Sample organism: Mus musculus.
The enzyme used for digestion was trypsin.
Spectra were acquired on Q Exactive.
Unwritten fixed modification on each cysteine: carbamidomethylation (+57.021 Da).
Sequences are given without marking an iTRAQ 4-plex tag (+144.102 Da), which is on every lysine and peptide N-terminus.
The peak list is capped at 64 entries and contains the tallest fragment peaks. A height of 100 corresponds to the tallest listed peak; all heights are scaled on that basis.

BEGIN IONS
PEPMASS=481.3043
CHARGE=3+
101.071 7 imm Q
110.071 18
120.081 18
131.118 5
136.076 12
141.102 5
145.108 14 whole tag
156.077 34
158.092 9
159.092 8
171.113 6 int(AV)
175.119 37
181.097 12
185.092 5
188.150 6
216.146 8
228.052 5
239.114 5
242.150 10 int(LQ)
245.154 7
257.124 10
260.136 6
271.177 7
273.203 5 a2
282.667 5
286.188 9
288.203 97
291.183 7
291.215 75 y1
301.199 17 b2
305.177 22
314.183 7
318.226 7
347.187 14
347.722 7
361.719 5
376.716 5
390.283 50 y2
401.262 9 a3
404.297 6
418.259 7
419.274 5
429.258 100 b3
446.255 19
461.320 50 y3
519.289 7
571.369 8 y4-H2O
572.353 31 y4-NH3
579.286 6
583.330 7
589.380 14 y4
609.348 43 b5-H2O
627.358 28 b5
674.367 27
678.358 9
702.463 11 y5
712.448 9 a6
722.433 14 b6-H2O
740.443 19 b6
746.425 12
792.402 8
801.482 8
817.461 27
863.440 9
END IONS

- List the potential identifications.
  GVQPTILQAVK [very strong]

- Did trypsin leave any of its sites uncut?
  None present.